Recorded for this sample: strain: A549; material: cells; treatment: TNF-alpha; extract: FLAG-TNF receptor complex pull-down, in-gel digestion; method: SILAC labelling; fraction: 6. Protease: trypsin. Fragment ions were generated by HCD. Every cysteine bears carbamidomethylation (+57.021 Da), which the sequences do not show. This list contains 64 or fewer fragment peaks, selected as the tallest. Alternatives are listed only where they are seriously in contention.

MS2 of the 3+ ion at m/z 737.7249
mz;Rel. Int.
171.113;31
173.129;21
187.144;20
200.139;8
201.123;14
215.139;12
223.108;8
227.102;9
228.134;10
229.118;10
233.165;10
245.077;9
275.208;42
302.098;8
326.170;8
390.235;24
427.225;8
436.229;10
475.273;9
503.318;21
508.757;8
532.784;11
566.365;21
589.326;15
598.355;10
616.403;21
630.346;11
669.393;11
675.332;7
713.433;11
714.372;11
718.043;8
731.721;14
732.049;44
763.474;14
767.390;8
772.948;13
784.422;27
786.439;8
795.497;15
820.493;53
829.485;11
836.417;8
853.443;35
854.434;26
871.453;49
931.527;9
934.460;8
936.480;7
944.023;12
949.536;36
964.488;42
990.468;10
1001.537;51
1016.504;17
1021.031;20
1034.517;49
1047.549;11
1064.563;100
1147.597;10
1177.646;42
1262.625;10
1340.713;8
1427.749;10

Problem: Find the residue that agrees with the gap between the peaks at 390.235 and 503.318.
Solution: Spacing 113.083 -> leucine or isoleucine (L/I), residue mass 113.084.

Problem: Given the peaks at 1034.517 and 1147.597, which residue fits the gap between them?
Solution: That is a gap of 113.080, so it matches leucine or isoleucine (L/I) (residue mass 113.084).

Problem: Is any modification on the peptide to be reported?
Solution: Yes. Present: acetylation on the N-terminus.

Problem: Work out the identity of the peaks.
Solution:
275.208: y2
390.235: y3
503.318: y4
616.403: y5
763.474: y6
820.493: y7
949.536: y8
475.273: y8^2
1064.563: y9
532.784: y9^2
1177.646: y10
589.326: y10^2
1340.713: y11
1427.749: y12
714.372: y12^2
964.488: y18^2
1021.031: y19^2
171.113: b1
598.355: b6
669.393: b7
784.422: b8
871.453: b9
436.229: b9^2
1034.517: b10
1147.597: b11
1262.625: b12
931.527: y8-18
767.390: b8-17
853.443: b9-18
427.225: b9-18^2
1016.504: b10-18
508.757: b10-18^2
731.721: precursor-18^3
732.049: precursor-17^3
173.129: SL-28 internal
201.123: SL internal
228.134: LGG internal
229.118: LD internal
245.077: DE internal
302.098: DEG internal

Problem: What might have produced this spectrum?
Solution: (ac)-KLGGSLADSYLDEGFLLDKK
Match probability: 0.99

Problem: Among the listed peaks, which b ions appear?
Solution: b1, b6, b7, b8, b9, b10, b11 and b12.